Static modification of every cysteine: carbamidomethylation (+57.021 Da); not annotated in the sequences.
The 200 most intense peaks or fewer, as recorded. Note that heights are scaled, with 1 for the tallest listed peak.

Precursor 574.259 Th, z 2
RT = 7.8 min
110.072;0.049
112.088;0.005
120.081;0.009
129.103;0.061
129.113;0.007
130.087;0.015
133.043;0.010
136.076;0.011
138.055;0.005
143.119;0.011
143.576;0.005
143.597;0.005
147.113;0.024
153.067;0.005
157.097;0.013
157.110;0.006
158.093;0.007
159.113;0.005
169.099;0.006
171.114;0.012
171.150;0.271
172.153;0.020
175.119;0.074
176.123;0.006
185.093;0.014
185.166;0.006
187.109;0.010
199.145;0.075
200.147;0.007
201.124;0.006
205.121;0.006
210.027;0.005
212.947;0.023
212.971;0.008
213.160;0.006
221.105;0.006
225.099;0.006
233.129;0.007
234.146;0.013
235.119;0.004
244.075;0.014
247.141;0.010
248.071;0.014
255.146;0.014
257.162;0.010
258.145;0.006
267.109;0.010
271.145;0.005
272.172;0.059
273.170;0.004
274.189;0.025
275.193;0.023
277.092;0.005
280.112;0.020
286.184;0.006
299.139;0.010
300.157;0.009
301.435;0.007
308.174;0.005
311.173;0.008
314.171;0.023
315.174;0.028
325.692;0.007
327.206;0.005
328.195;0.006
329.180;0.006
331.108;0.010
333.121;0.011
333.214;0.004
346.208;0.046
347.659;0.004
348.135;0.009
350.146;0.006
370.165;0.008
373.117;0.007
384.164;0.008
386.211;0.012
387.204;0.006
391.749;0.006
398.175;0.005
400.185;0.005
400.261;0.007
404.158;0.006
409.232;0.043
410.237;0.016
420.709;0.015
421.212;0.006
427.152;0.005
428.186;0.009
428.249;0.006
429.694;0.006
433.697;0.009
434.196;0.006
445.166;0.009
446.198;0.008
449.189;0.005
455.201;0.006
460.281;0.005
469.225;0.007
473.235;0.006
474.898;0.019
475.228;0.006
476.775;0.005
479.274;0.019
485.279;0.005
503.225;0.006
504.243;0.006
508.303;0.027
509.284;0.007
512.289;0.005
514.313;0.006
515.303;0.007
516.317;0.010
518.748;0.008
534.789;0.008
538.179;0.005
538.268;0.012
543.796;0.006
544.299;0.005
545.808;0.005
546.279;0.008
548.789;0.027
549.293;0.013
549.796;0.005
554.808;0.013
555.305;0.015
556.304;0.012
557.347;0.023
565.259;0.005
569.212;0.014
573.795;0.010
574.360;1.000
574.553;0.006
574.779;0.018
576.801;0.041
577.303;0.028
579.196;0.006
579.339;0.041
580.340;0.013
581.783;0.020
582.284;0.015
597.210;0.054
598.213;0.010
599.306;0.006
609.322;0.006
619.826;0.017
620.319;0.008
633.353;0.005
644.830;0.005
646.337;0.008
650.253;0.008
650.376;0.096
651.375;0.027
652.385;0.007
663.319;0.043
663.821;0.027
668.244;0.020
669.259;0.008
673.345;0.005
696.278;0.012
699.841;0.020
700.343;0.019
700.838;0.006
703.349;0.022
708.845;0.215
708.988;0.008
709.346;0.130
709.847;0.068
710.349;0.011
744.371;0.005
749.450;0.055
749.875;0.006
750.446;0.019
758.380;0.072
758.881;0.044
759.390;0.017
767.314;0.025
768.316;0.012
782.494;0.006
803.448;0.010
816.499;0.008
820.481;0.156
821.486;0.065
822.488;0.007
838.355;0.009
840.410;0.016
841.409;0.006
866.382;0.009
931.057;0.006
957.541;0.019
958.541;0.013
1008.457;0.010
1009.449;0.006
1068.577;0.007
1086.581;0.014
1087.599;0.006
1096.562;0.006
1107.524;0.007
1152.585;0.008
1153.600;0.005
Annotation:
y1-H2O	129.103
imm H	110.072
b6	767.314
y1	147.113
y6	703.349
a2	280.112
y7	840.410
y1-NH3	130.087
y7^2	420.709
y2	234.146
b6 13C	768.316
a1	133.043
b3	445.166
imm F	120.081
y5	646.337
y7 13C	841.409
y7^2 13C	421.212
b3-H2O	427.152
precursor-H2O^2	565.259
Best candidate: CFHGHQFSK
Match confidence: 0.80
Alternative assignments: none in contention
Neutral mass: 1146.503 Da

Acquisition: Sample: Danio rerio. Recorded for this sample: material: gastrointestinal tract. The protease used was trypsin. Run on Q Exactive HF, fragmented with HCD.